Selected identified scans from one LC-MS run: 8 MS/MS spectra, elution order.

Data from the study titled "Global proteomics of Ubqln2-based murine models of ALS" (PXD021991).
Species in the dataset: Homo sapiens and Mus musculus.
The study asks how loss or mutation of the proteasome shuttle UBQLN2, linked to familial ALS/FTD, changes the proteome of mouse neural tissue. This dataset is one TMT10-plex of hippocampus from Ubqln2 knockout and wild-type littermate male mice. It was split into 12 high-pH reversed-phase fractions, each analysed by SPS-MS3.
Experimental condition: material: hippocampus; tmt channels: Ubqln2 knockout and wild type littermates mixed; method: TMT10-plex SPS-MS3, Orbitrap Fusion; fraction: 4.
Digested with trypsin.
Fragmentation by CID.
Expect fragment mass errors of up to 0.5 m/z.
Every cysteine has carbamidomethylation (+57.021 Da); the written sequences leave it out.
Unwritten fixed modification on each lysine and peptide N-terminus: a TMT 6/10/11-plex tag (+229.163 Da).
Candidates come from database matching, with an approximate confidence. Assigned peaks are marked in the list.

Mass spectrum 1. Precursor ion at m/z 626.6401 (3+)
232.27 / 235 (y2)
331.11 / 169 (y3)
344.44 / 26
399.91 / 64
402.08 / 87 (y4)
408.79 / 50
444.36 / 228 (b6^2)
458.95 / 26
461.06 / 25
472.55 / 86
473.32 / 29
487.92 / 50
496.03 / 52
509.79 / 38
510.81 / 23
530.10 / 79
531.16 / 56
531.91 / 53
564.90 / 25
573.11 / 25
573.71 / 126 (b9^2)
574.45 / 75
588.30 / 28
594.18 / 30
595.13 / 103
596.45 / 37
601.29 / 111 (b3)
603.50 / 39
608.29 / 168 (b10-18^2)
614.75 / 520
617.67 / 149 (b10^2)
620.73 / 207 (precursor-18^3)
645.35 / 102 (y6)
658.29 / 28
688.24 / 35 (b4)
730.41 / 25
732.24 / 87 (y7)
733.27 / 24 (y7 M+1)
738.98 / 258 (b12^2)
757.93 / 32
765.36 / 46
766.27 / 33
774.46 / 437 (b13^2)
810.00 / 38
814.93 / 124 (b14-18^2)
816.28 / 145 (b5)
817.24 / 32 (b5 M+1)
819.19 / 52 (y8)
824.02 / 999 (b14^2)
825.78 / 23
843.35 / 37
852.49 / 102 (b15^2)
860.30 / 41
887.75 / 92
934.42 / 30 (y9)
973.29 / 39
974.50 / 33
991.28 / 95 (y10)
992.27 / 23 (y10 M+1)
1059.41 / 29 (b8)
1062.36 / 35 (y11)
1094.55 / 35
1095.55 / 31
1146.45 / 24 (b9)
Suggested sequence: EELSQAGDSSNEAVGR - near certain
PTMs: only the fixed ones; Formula: C72[13C]4H125N22[15N]O32; Precursor mass error: +1.0 ppm; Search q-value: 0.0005; Protein: Ankyrin repeat and IBR domain-containing protein 1 (Ankib1, Q6ZPS6)

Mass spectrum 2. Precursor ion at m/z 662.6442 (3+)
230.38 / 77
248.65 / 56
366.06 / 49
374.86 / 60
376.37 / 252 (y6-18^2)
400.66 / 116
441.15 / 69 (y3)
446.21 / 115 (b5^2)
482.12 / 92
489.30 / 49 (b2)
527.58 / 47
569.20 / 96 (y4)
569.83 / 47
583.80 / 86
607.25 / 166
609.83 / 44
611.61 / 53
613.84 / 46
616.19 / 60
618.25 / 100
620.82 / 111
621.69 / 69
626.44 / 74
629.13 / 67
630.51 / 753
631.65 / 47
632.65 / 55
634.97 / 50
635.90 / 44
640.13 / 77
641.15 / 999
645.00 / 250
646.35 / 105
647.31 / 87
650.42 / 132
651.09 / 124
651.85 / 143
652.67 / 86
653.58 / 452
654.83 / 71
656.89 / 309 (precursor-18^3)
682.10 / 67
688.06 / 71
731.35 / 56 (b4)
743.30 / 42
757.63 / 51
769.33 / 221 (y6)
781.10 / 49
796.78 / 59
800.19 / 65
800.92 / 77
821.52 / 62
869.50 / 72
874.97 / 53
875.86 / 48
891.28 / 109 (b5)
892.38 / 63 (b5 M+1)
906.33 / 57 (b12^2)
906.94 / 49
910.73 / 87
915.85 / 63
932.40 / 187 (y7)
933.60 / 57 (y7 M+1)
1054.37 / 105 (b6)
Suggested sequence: VCQNCYYSLQHER - near certain
PTMs: only the fixed ones; Formula: C81[13C]4H129N24[15N]O26S2; Precursor mass error: +1.1 ppm; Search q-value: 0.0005; Protein: WD repeat and FYVE domain-containing protein 3 (Wdfy3, Q6VNB8)

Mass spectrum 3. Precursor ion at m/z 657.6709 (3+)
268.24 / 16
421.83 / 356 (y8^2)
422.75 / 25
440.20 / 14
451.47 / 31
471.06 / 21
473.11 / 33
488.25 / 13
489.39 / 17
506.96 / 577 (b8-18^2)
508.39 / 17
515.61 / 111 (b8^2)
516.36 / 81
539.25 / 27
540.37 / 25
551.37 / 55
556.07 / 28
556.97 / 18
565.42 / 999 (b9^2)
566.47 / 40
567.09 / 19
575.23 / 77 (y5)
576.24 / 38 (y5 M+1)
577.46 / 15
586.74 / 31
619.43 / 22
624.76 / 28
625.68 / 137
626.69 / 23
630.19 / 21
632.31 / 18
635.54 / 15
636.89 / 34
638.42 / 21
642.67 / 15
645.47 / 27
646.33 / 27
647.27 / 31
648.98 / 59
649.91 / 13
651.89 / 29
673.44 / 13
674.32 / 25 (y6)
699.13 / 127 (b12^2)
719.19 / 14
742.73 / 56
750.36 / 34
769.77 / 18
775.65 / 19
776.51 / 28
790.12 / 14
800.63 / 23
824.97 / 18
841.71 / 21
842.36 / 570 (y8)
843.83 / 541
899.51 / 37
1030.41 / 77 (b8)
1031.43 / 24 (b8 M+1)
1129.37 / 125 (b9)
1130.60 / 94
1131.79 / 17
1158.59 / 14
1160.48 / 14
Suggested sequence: SAEDPATEVPAVSQNAR - very likely
PTMs: only the fixed ones; Formula: C79[13C]4H136N23[15N]O31; Precursor mass error: +0.0 ppm; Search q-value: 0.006; Protein: Adenomatous polyposis coli protein (Apc, Q61315)

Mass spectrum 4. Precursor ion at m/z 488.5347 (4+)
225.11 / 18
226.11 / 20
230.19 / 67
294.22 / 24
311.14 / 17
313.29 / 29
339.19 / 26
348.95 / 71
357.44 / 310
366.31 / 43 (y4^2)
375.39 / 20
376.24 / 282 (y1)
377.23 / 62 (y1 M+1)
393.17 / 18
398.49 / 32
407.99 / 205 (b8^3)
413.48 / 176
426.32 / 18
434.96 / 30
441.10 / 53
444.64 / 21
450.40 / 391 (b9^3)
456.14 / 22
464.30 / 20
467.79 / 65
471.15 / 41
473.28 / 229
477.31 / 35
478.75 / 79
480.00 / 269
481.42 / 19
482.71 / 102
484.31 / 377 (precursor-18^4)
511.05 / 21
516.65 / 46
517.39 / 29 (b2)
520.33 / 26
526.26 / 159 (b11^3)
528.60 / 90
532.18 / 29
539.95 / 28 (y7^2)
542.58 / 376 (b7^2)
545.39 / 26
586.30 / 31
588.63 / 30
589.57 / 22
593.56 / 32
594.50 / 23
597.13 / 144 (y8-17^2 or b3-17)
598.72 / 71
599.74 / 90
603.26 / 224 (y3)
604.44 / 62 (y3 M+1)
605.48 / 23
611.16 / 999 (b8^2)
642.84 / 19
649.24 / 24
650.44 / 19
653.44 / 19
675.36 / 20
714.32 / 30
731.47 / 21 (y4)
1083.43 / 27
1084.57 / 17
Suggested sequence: MRPQMPIHQNLK - very likely
PTMs: only the fixed ones; Formula: C80[13C]8H149N23[15N]2O20S2; Precursor mass error: +1.8 ppm; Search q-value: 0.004

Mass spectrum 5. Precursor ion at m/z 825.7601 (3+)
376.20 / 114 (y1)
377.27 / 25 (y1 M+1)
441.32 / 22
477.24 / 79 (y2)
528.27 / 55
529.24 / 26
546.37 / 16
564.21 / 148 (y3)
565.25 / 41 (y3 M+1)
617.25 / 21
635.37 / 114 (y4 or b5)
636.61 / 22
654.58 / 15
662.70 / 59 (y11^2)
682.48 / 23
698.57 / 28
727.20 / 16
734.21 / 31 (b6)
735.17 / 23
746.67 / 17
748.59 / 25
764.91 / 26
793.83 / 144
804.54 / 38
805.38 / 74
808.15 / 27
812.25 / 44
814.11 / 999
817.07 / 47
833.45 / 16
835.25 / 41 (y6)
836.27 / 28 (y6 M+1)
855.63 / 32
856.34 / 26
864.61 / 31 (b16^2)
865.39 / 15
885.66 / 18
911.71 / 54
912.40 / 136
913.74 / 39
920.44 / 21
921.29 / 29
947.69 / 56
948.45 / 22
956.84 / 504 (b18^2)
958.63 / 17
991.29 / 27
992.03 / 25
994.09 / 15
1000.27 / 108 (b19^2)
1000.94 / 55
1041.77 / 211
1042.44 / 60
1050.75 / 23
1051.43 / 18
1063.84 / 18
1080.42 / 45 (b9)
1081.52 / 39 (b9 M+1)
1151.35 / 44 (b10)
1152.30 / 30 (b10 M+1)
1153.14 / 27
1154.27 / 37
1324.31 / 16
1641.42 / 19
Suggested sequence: GSSSSVCSVASSSDISLASTK - near certain
PTMs: only the fixed ones; Formula: C95[13C]8H177N25[15N]2O40S; Precursor mass error: +0.4 ppm; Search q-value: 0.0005; Protein: E3 ubiquitin-protein ligase HECTD1 (Hectd1, Q69ZR2)

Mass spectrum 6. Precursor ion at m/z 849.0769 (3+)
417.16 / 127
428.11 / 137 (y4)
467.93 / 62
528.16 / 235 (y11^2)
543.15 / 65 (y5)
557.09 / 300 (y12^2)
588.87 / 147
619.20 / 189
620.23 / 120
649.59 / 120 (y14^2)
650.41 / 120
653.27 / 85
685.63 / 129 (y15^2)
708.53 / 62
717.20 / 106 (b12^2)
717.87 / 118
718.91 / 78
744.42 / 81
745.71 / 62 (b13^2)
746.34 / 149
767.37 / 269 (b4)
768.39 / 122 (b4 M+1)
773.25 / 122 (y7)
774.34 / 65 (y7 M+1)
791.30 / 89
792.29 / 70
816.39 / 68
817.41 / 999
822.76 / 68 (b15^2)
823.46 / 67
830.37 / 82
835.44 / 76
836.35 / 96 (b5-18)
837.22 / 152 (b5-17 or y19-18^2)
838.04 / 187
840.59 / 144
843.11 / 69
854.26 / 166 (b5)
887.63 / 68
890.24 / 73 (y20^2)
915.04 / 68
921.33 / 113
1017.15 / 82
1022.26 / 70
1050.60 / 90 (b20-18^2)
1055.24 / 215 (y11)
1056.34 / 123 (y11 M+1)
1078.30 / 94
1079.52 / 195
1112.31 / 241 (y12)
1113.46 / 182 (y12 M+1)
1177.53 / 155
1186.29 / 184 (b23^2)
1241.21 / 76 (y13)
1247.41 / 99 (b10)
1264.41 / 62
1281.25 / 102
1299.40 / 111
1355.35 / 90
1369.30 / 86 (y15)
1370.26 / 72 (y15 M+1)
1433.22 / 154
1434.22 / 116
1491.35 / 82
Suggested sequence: VYFQSPPGAAGEGPGGADDDGPVR - very likely
PTMs: only the fixed ones; Formula: C108[13C]4H166N29[15N]O38; Precursor mass error: +0.2 ppm; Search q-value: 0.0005; Protein: Protein phosphatase 1 regulatory subunit 14B (Ppp1r14b, Q62084)

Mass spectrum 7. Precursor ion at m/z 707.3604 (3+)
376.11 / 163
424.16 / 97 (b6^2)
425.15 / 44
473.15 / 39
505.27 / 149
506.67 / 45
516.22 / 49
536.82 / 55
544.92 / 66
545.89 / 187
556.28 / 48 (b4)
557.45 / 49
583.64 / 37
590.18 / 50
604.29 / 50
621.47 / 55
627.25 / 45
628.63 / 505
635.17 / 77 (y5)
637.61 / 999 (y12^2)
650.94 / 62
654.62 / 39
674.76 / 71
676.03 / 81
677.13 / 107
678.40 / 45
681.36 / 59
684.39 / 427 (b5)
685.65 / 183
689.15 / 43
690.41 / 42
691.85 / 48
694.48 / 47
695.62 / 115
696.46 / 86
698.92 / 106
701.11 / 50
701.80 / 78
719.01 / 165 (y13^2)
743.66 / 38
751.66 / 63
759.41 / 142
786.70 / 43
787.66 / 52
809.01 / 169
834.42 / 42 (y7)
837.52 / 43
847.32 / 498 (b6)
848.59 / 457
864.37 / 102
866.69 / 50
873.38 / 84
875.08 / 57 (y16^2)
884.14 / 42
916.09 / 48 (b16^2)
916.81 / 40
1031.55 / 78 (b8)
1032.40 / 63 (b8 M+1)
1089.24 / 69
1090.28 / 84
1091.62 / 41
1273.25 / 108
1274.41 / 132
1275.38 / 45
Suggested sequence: AAALQYPSPSAAQDMVDR - very likely
PTMs: only the fixed ones; Formula: C88[13C]4H147N24[15N]O30S; Precursor mass error: +1.1 ppm; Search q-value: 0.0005; Protein: Breast cancer anti-estrogen resistance protein 1 (Bcar1, Q61140)

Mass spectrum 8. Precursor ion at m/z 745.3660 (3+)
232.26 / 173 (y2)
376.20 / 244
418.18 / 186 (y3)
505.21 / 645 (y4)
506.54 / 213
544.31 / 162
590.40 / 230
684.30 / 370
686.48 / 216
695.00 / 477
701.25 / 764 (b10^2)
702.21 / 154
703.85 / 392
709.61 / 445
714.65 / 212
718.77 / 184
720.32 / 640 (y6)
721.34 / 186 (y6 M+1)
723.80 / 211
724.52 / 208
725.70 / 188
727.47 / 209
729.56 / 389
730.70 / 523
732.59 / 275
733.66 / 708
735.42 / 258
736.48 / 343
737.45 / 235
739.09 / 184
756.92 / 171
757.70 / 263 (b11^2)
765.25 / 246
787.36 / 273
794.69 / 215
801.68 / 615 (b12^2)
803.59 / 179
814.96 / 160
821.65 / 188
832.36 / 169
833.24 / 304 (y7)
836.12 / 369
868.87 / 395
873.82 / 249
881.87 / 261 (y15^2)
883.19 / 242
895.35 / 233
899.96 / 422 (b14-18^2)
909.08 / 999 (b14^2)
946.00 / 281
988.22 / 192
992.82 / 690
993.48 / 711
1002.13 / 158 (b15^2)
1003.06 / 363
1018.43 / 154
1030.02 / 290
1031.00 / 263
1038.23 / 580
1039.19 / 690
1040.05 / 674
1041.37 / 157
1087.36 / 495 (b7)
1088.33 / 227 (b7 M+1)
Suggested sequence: IEEEEEVGQELSQSWGR - near certain
PTMs: only the fixed ones; Formula: C92[13C]4H149N24[15N]O36; Precursor mass error: +2.7 ppm; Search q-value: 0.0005; Protein: Inactive tyrosine-protein kinase PRAG1 (Prag1, Q571I4)